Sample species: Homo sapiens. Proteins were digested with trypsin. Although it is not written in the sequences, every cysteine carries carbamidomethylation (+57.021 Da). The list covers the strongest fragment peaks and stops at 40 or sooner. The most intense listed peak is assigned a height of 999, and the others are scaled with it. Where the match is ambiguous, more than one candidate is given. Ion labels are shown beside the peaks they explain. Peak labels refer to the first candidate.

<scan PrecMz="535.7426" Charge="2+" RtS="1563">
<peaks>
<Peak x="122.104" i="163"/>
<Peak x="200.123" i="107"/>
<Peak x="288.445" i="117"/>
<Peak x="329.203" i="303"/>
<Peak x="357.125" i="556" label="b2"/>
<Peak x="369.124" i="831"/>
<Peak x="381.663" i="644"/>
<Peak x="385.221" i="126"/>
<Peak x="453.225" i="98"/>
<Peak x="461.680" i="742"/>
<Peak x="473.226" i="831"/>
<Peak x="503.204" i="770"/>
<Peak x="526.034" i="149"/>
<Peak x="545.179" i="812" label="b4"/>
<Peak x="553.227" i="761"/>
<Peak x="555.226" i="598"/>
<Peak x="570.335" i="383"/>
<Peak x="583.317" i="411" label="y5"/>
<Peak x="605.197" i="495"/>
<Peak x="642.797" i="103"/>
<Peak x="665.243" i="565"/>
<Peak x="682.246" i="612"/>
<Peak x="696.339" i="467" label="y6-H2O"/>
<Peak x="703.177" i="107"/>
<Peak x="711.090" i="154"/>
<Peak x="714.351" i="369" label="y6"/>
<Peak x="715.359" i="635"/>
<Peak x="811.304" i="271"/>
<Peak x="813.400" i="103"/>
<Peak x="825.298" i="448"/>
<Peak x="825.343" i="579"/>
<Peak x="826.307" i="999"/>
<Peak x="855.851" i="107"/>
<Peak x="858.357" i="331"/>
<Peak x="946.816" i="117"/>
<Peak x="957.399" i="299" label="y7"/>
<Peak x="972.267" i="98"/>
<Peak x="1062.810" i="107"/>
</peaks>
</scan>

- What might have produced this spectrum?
  LY(ph)MGLEHK
Probability: 98%